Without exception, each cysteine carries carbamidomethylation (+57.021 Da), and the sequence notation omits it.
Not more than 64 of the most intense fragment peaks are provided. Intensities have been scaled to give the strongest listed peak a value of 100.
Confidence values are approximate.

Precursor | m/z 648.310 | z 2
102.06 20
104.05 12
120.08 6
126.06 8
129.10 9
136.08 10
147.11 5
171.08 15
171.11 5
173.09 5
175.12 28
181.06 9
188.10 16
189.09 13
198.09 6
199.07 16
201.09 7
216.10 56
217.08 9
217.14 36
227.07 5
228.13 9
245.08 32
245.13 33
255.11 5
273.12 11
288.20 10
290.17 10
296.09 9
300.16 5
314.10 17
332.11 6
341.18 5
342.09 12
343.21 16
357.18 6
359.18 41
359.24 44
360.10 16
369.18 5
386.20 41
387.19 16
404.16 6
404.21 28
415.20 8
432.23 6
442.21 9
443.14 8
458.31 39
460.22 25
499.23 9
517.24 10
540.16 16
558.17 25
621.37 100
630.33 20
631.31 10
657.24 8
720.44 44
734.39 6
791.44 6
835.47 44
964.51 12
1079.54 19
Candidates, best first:
#1 ESDEDVYVALR | 99%
PTMs: none
Elemental formula: C55H86N14O22
Theoretical neutral mass: 1294.6041 Da
Share of listed intensity explained: 49%
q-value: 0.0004
From protein: Ribosomal subunit interface protein (C7S16_1049, A0AAW9D794)
Position in protein: 32-42
Taxon: Burkholderia thailandensis
Neutral mass: 1294.605 Da
What each peak is: a1 at 102.06, Y immonium at 136.08, internal VA at 171.11, y1 at 175.12, a2 at 189.09, b2-H2O at 199.07, b2 at 217.08, internal DE-H2O at 227.07, internal DE at 245.08, y2 at 288.20, b3-H2O at 314.10, b3 at 332.11, internal DED-H2O at 342.09, y3 at 359.24, internal DED at 360.10, b4-H2O at 443.14, y4 at 458.31, b5-H2O at 558.17, y5 at 621.37, b6-H2O at 657.24, y6 at 720.44, y7 at 835.47, y8 at 964.51, y9 at 1079.54

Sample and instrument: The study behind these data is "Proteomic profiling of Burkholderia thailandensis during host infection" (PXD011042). Species in the dataset: Homo sapiens and Burkholderia thailandensis. Experimental condition: extract: total lysate (input); fraction: gel band 10. Cleaved with trypsin. MS/MS acquired on Q Exactive.